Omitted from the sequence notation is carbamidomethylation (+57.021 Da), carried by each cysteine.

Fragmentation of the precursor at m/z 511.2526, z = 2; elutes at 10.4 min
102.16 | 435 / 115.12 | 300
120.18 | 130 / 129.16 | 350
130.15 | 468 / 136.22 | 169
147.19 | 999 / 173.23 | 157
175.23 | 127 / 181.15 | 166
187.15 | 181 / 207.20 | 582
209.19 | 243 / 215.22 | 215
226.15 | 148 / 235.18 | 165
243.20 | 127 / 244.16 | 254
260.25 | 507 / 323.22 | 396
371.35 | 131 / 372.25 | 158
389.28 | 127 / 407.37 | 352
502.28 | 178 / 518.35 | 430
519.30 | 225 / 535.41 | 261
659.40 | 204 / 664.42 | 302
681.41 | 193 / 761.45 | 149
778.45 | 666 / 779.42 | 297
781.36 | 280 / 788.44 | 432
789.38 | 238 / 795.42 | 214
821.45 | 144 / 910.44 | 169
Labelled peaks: 147.19: y1 +K, 260.25: y2 +I, 407.37: y3 +F, 535.41: y4 +Q, 664.42: y5 +E, 778.45: y6 +N, 115.12: b2 +GG, 244.16: b3 +E, 129.16: y1-H2O, 130.15: y1-NH3, 243.20: y2-NH3, 389.28: y3-H2O, 518.35: y4-NH3, 761.45: y6-NH3, 226.15: b3-H2O, 502.28: prec-H2O++, 120.18: imm F, 779.42: y6 isotope
Best hit: GGENEQFIK
Match confidence: 99%
Chemical formula: C44H68N12O16
Monoisotopic mass: 1020.4876 Da
Explained intensity: 54%
Source protein: Heat shock protein DnaJ domain protein (Nmar_1767, A9A3W3)
Position in protein: 36-44
Neutral mass: 1020.491 Da
Order taken from the database: none

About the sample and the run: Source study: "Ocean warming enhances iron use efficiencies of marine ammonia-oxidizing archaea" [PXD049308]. The sample was obtained from Nitrosopumilus maritimus SCM1. Experimental condition: strain: SCM1; material: whole cells; medium: trace metal clean medium with 1 mM ammonia. Protease for the digest: trypsin. Measured on Orbitrap Fusion. Fragment masses are of low resolution, good to about 0.5 m/z.